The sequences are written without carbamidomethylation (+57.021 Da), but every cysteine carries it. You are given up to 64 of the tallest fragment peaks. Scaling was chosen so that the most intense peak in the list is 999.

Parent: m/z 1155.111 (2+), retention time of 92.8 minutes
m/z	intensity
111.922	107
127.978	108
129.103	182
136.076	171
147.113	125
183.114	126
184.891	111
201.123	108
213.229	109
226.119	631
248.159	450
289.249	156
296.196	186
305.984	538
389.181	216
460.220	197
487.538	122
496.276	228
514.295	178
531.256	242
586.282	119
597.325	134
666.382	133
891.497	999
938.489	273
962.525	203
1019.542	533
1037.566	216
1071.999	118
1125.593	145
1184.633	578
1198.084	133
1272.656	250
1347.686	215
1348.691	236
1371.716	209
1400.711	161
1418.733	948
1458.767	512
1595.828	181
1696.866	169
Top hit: VTIAEVTHSVFYAPQYAAITK
Posterior probability: 99%
Elemental formula: C108H165N25O31
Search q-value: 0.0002
Observed mass: 2308.207 Da
Fragment matches: 129.103 = y1-H2O, 136.076 = Y immonium, 147.113 = y1, 183.114 = b2-H2O, 201.123 = b2, 226.119 = int. PQ, 248.159 = y2, 296.196 = b3-H2O, 389.181 = int. PQY, 460.220 = int. YAPQ, 496.276 = b5-H2O, 514.295 = b5, 531.256 = int. PQYAA, 666.382 = y6, 891.497 = y8, 938.489 = b9, 962.525 = y9, 1019.542 = b10-H2O, 1037.566 = b10, 1125.593 = y10, 1184.633 = b11, 1272.656 = y11, 1347.686 = b12, 1348.691 = b12 M+1, 1371.716 = y12, 1400.711 = b13-H2O, 1418.733 = b13, 1458.767 = y13, 1595.828 = y14, 1696.866 = y15

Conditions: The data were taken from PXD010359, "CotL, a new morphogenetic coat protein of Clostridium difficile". The sample is from Clostridioides difficile 630. Conditions of this sample: strain: 630; material: spores; extract: total spore proteins, urea 8 M. The digestion used trypsin. Recorded with HCD fragmentation (instrument: Q Exactive HF).